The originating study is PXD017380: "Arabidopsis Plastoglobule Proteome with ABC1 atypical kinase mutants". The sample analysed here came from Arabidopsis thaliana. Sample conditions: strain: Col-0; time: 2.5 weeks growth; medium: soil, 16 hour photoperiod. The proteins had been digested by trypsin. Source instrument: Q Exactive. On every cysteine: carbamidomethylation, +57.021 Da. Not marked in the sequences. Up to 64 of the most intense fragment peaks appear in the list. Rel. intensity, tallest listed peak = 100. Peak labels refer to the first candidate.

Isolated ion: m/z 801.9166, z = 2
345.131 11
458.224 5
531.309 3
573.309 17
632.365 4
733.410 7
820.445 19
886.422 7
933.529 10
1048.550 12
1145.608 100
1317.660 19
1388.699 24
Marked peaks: 531.309 y5 | 632.365 y6 +T | 733.410 y7 +T | 820.445 y8 +S | 933.529 y9 +L | 1048.550 y10 +D | 1145.608 y11 +P | 573.309 y11(2+) | 1317.660 y13 +GD | 1388.699 y14 +A | 458.224 b5
Shortlist:
1. ITAGDPDLSTTAEALK | very high, 99%
PTMs: none | Cleavages seen: 9 of 15 | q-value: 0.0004 | Specificity: one end was not made by the enzyme | Order not shown by the fragments: I1-T2, G4-D5, A12-K16